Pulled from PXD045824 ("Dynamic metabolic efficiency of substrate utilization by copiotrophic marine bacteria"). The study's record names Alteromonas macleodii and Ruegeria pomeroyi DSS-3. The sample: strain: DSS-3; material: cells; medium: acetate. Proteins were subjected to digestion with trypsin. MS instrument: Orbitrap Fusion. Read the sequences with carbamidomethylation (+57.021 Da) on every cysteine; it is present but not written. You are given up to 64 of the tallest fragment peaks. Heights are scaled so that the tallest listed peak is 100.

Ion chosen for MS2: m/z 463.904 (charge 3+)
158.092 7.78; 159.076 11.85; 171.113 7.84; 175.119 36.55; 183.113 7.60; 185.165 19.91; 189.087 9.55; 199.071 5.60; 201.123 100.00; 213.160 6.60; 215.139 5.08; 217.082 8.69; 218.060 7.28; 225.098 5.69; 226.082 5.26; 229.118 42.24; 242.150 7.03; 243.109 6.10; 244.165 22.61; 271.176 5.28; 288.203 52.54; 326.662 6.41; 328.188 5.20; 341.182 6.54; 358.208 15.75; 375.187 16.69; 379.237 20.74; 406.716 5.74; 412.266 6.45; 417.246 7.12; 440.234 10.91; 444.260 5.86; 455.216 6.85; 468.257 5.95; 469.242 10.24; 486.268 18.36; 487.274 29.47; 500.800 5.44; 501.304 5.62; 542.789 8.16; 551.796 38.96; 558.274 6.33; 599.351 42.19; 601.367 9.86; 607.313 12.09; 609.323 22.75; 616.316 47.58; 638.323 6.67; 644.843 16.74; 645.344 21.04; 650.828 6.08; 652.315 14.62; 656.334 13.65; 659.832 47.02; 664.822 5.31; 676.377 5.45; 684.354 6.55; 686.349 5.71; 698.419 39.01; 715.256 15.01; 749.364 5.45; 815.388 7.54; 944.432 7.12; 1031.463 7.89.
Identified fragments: 158.092: y1-NH3, 159.076: b2, 175.119: y1, 271.176: y2-NH3, 288.203: y2, 379.237: y6++, 417.246: y3, 487.274: y8++, 542.789: y9-H2O++, 551.796: y9++, 601.367: y5, 607.313: y10-H2O++, 616.316: y10++, 650.828: y11-H2O++, 659.832: y11++
Peptide call: ASEETDRALELR
Conf.: 99%
Elemental formula: C56H96N18O23; Monoisotopic mass: 1388.6896 Da; Explained intensity: 34%; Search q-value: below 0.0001; Protein match: RNA polymerase-binding transcription factor DksA (dksA, Q5LQH9); Residues: 82-93; Measured neutral mass: 1388.690 Da
Probably co-isolated: DLVIQNPK [z=2] - 229.118: b2, 244.165: y2, 328.188: b3, 358.208: y3, 486.268: y4, 599.351: y5, 698.419: y6